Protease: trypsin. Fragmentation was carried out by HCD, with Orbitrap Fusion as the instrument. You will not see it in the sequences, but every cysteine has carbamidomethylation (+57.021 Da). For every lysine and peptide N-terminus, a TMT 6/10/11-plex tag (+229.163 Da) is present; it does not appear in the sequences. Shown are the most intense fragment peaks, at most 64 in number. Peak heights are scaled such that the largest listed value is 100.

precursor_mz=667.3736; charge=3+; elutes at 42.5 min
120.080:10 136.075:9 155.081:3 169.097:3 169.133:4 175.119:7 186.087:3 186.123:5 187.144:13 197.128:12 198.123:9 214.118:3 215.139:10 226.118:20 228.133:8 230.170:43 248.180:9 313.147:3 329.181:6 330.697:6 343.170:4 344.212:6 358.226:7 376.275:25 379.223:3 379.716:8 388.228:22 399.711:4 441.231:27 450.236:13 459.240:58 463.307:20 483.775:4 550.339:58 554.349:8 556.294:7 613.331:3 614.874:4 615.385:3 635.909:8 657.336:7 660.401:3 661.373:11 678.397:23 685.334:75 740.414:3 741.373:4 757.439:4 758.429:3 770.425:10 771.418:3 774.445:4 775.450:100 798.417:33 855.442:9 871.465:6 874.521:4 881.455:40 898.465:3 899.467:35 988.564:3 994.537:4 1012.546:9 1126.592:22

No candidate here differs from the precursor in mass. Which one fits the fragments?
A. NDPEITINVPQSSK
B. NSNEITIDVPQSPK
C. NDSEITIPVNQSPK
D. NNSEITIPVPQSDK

NDPEITINVPQSSK, listed as A. Number of matched b and y ions: 16 for A, 2 for B, 3 for C and 2 for D.

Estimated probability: 0.99
Peaks accounted for:
775.450: y5
685.334: b4
550.339: y3
459.240: b2
230.170: tag ion
881.455: b6-H2O
899.467: b6
798.417: b5
441.231: b2-H2O
376.275: y1
678.397: y4
388.228: y5^2
1126.592: b8
463.307: y2
226.118: internal PQ
187.144: internal IT-CO
197.128: internal VP
661.373: parent-H2O^3
215.139: internal IT
770.425: a5
198.123: internal PQ-CO
1012.546: b7
228.133: internal IN
379.716: y5-NH3^2
556.294: b3
657.336: a4
329.181: internal TIN
330.697: y4-H2O^2
344.212: b1
871.465: a6
186.123: internal NV-CO
994.537: b7-H2O
874.521: y6
757.439: y5-H2O
169.133: internal VP-CO
988.564: y7
379.223: y5-H2O^2
214.118: internal NV
758.429: y5-NH3